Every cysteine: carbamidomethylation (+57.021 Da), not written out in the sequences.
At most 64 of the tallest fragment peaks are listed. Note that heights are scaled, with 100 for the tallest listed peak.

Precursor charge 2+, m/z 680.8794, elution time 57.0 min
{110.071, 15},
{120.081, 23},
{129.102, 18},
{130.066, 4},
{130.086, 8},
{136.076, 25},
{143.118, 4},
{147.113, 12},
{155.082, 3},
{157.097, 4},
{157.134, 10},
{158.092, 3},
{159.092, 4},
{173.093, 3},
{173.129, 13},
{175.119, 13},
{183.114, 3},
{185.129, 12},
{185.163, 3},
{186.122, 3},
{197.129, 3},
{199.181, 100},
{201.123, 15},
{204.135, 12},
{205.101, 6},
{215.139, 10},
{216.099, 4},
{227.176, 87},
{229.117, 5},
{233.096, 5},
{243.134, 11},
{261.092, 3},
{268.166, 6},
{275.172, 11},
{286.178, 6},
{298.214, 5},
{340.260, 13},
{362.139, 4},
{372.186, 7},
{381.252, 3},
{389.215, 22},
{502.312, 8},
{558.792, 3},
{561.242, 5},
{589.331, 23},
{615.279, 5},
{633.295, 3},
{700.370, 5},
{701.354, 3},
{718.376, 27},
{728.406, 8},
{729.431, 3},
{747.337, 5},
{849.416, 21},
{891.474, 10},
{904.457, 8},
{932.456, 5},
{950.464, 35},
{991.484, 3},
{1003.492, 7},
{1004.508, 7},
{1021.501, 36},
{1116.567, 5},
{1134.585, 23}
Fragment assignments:
| m/z | ion |
|---|---|
| 129.102 | y1-H2O |
| 130.086 | y1-NH3 |
| 147.113 | y1 |
| 155.082 | int. AT-H2O |
| 157.134 | int. LA-CO |
| 173.093 | int. AT |
| 173.129 | int. SL-CO |
| 183.114 | int. SL-H2O |
| 185.129 | int. LA |
| 186.122 | y2-H2O |
| 199.181 | a2 |
| 201.123 | int. SL |
| 204.135 | y2 |
| 205.101 | int. TM-CO |
| 227.176 | b2 |
| 233.096 | int. TM |
| 261.092 | int. ME |
| 268.166 | int. LAT-H2O |
| 275.172 | y3 |
| 286.178 | int. LAT |
| 298.214 | int. LLA |
| 340.260 | b3 |
| 362.139 | int. TME |
| 372.186 | y4-NH3 |
| 389.215 | y4 |
| 558.792 | y11-H2O++ |
| 589.331 | y6 |
| 700.370 | y7-H2O |
| 701.354 | y7-NH3 |
| 718.376 | y7 |
| 849.416 | y8 |
| 932.456 | y9-H2O |
| 950.464 | y9 |
| 1003.492 | y10-H2O |
| 1021.501 | y10 |
| 1116.567 | y11-H2O |
| 1134.585 | y11 |
Proposed peptides:
#1 LLLATMESLNAGK 99%
Modified residues: none; Molecular formula: C59H105N15O19S; Theoretical neutral mass: 1359.7432 Da; Intensity explained: 75%; Cleavages seen: 10 of 12; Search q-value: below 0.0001; Measured neutral mass: 1359.744 Da

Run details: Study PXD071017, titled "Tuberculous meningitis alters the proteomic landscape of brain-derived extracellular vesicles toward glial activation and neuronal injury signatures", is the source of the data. Source organism: Oryctolagus cuniculus. Recorded for this sample: material: brain-derived extracellular vesicles. The enzyme used for digestion was trypsin. Acquisition instrument: Orbitrap Exploris 240.